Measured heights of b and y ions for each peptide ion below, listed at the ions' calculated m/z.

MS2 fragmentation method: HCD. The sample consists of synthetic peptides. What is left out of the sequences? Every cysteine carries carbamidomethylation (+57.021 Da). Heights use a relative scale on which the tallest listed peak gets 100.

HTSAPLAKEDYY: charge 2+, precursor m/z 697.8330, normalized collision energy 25
182.081/8 (y1+)
239.114/100 (b2+)
326.146/9 (b3+)
345.145/24 (y2+)
397.183/48 (b4+)
403.730/1 (b8++)
460.171/2 (y3+)
468.251/21 (b9++)
494.236/2 (b5+)
499.745/2 (y8++)
525.764/50 (b10++)
589.214/5 (y4+)
607.296/75 (b11++)
678.357/43 (b7+)
717.309/25 (y5+)
788.346/17 (y6+)
806.452/16 (b8+)
901.430/2 (y7+)
935.495/6 (b9+)
998.483/70 (y8+)
1050.521/17 (b10+)
1069.520/17 (y9+)
1156.552/70 (y10+)
1213.585/5 (b11+)
1257.600/40 (y11+)

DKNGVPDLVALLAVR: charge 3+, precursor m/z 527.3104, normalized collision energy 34
175.119/14 (y1+)
229.658/3 (y4++)
244.129/3 (b2+)
257.635/1 (b5++)
274.187/12 (y2+)
286.200/5 (y5++)
306.161/1 (b6++)
321.719/1 (y6++)
345.224/50 (y3+)
358.172/1 (b3+)
363.674/3 (b7++)
371.253/1 (y7++)
415.194/2 (b4+)
420.217/12 (b8++)
458.309/78 (y4+)
469.751/8 (b9++)
505.269/4 (b10++)
514.262/20 (b5+)
533.835/3 (y10++)
561.811/1 (b11++)
571.393/53 (y5+)
611.315/2 (b6+)
642.430/100 (y6+)
726.342/23 (b7+)
741.498/16 (y7+)
839.426/33 (b8+)
854.582/2 (y8+)
938.494/5 (b9+)
969.609/2 (y9+)
1009.531/7 (b10+)
1066.662/1 (y10+)
1122.615/2 (b11+)

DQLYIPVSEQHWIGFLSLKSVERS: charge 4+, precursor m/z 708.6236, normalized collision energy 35
106.050/2 (y1+)
244.093/100 (b2+)
262.151/3 (y2+)
340.201/1 (y9+++)
353.198/3 (y6++)
357.177/36 (b3+)
391.194/2 (y3+)
409.740/2 (y7++)
453.256/4 (y8++)
490.262/2 (y4+)
509.798/2 (y9++)
520.240/8 (b4+)
553.639/1 (y14+++)
577.294/15 (y5+)
583.332/2 (y10++)
611.843/4 (y11++)
633.324/2 (b5+)
639.339/1 (y16+++)
668.350/8 (y17+++)
701.372/3 (y18+++)
705.389/8 (y6+)
730.377/1 (b6+)
733.723/71 (y19+++)
761.425/4 (y13++)
771.418/10 (y20+++)
814.434/1 (b21+++)
818.473/2 (y7+)
825.773/1 (y21+++)
829.954/5 (y14++)
863.467/1 (y22+++)
893.984/2 (y15++)
905.505/5 (y8+)
958.505/2 (y16++)
1002.021/10 (y17++)
1018.589/2 (y9+)
1051.555/3 (y18++)
1100.081/21 (y19++)
1156.624/1 (y20++)
1165.658/1 (y10+)
1222.679/1 (y11+)

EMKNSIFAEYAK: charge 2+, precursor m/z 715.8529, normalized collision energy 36
147.113/100 (y1+)
218.150/85 (y2+)
381.213/97 (y3+)
510.256/52 (y4+)
581.293/64 (y5+)
585.811/32 (y10++)
728.361/91 (y6+)
841.445/18 (y7+)
928.477/70 (y8+)
1042.520/81 (y9+)
1170.615/19 (y10+)